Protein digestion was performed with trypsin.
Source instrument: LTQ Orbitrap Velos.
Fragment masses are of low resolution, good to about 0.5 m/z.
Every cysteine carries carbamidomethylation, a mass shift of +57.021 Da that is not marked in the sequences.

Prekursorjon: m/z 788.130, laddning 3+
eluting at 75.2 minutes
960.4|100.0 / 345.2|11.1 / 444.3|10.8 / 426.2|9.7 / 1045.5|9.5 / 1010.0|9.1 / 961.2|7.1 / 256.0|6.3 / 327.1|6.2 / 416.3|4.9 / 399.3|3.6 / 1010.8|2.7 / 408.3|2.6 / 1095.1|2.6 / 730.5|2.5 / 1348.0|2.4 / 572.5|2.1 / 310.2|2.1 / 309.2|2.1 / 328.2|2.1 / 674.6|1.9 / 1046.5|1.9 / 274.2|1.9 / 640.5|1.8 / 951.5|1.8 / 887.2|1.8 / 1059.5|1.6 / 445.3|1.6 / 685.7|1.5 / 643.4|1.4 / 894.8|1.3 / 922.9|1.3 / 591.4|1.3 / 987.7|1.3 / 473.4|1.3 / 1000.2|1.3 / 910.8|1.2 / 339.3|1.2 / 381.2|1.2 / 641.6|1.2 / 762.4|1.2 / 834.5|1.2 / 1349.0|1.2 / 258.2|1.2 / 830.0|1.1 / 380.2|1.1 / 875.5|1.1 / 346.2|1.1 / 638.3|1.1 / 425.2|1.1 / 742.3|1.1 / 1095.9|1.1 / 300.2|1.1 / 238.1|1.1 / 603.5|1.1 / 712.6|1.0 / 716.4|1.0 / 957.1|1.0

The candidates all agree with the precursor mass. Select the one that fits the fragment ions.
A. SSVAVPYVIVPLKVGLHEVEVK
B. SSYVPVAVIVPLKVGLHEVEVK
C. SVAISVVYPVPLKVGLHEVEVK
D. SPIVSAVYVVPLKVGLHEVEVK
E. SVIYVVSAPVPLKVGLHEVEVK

A, i.e. SSVAVPYVIVPLKVGLHEVEVK.

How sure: near certain, 99%
What each peak is: {"y17^2+": 960.4, "b4": 345.2, "b5": 444.3, "b5-H2O": 426.2, "y19^2+": 1045.5, "y18^2+": 1010.0, "b4-H2O": 327.1, "a5": 416.3, "y20^2+": 1095.1, "y20^3+": 730.5, "y12": 1348.0, "b5 isotope": 445.3, "y12 isotope": 1349.0}